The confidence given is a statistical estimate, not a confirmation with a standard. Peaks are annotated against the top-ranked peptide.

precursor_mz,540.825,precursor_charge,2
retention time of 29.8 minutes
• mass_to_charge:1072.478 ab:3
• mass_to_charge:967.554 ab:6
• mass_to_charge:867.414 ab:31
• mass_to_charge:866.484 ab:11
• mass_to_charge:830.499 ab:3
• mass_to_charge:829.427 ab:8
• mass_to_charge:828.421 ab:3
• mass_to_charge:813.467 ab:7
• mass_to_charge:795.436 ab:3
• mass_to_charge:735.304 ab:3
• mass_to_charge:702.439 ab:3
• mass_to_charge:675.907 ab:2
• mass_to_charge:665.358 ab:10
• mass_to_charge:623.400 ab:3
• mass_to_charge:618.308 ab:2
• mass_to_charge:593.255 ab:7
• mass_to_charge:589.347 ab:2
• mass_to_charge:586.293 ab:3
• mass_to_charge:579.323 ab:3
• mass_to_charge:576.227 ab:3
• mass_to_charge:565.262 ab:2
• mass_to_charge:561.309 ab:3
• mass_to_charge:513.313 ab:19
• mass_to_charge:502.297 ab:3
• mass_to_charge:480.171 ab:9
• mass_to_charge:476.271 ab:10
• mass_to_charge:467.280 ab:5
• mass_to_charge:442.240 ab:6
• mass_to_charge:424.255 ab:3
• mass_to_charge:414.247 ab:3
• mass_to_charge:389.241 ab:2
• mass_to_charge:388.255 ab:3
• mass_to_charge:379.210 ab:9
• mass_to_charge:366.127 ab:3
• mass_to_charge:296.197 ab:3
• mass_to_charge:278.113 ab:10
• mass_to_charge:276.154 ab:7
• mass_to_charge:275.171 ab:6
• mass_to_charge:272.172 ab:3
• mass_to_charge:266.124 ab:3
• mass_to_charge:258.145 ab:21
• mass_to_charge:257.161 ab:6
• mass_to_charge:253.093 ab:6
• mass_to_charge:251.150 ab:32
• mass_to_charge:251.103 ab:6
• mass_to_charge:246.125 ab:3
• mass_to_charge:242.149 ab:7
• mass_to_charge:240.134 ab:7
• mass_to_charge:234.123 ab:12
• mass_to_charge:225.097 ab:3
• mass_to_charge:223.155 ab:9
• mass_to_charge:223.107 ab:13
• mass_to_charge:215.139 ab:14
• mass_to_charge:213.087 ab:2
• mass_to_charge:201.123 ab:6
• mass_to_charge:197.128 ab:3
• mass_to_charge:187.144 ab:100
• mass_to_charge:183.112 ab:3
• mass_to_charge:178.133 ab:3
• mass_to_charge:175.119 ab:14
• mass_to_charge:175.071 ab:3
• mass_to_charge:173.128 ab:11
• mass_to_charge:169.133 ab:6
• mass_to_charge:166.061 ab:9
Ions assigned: {"b2": 251.150, "y2-H2O": 258.145, "y4": 476.271, "b3": 379.210, "a2": 223.155, "y7-NH3": 813.467, "y2": 276.154, "y8": 967.554, "y7": 830.499, "y6": 702.439, "y5": 589.347, "y3": 389.241}
Proposed peptide: LHQILSIEK
P(correct): 99%
Mods: none | Calculated mass: 1079.6339 Da | Explained intensity: 21% | Cleavages seen: 7 of 8 | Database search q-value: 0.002 | Observed mass: 1079.635 Da | Peptide ends: one end was not made by the enzyme

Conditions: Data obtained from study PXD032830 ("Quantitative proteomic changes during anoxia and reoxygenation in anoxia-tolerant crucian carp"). Recorded for this sample: organism: Carassius carassius. Digestion: trypsin. Run on Q Exactive.